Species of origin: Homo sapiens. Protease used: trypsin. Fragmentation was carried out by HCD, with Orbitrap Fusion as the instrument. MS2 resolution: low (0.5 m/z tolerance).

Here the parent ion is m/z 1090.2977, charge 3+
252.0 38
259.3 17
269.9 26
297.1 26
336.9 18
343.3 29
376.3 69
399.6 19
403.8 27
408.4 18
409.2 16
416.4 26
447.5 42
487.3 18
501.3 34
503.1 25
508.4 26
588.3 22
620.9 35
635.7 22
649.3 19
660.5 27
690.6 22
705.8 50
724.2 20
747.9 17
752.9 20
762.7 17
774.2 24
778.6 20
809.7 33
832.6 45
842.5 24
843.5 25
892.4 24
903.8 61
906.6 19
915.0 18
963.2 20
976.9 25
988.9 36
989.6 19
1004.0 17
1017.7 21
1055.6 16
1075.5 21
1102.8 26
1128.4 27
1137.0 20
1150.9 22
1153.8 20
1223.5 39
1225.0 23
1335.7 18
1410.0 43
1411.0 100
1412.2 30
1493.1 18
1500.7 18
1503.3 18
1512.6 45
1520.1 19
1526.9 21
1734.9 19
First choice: [TMT6plex]-AVTPPM[Oxidation]PLLTPATPGGLPPAAAVAAAAATAK[TMT6plex] (0.90)
Formula: C143[13C]8H252N34[15N]2O41S
Theoretical neutral mass: 3267.8671 Da
Error: +1.3 ppm
Explained intensity: 22%
Species: Homo sapiens
Precursor neutral mass: 3267.871 Da
Order taken from the database: A1-T3, P4-M6, P7-L17, P18-V23, A27-T29
Annotation: y1 376.3; y2 447.5; b3 501.3; y5 690.6; y14++ 705.8; y7 832.6; b6 842.5; y8 903.8; y14 1410.0